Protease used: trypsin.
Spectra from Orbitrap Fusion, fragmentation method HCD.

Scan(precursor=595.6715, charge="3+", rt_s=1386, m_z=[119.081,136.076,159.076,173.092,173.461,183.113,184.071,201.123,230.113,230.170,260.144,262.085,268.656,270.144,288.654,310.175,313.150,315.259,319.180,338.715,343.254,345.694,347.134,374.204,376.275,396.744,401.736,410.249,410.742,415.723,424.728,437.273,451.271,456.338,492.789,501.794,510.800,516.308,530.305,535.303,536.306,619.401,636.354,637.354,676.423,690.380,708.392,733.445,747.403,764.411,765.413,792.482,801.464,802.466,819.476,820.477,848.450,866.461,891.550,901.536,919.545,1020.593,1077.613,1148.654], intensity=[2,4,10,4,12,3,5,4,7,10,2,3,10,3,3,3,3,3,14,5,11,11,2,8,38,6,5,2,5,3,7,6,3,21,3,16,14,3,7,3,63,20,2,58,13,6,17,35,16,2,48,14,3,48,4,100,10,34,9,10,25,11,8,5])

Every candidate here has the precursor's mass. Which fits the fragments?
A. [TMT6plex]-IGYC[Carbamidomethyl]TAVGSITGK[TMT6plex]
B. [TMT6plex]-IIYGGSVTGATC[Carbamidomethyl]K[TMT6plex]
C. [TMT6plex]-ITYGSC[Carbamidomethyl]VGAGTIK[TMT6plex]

B.

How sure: 0.99
Fragment matches:
- 376.275: y1
- 536.306: y2
- 268.656: y2^2+
- 637.354: y3
- 319.180: y3^2+
- 708.392: y4
- 765.413: y5
- 866.461: y6
- 343.254: b1
- 456.338: b2
- 619.401: b3
- 676.423: b4
- 733.445: b5
- 820.477: b6
- 919.545: b7
- 1020.593: b8
- 1077.613: b9
- 1148.654: b10
- 260.144: y2-17^2+
- 310.175: y3-18^2+
- 690.380: y4-18
- 345.694: y4-18^2+
- 747.403: y5-18
- 374.204: y5-18^2+
- 848.450: y6-18
- 424.728: y6-18^2+
- 802.466: b6-18
- 901.536: b7-18
- 315.259: a1
- 792.482: a6
- 891.550: a7
- 159.076: int TG
- 173.092: int AT
- 183.113: int VT-18
- 201.123: int VT
- 230.113: int TGA
- 262.085: int TC[Carbamidomethyl]
- 136.076: imm(Y)
- 230.170: cleaved tag